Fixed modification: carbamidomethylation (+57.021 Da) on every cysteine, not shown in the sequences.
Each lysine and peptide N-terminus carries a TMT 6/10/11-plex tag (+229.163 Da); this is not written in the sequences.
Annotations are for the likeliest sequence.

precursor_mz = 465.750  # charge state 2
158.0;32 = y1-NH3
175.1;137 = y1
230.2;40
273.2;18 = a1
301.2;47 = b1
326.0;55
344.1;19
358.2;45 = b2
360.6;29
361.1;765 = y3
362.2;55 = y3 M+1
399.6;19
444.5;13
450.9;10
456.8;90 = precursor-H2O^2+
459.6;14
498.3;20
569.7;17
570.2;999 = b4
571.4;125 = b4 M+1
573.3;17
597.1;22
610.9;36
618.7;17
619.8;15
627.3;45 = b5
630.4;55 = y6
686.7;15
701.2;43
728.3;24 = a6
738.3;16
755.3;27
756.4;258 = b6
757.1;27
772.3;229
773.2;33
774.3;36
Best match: AGPDGER
Match probability: 99%
Chemical formula: C35[13C]4H64N11[15N]O14 | Monoisotopic mass: 929.4769 Da | Explained intensity: 78% | Bond coverage: 5 of 6 | Observed mass: 929.485 Da

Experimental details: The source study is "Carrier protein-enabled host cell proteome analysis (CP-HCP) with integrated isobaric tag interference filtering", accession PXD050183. Sample source (organism): Escherichia coli. Conditions of this sample: strain: DH5-alpha; material: cell lysate digest; medium: LB broth. The sample was digested using trypsin. Spectra were acquired by CID fragmentation; the instrument was Orbitrap Fusion. Expect fragment mass errors of up to 0.5 m/z.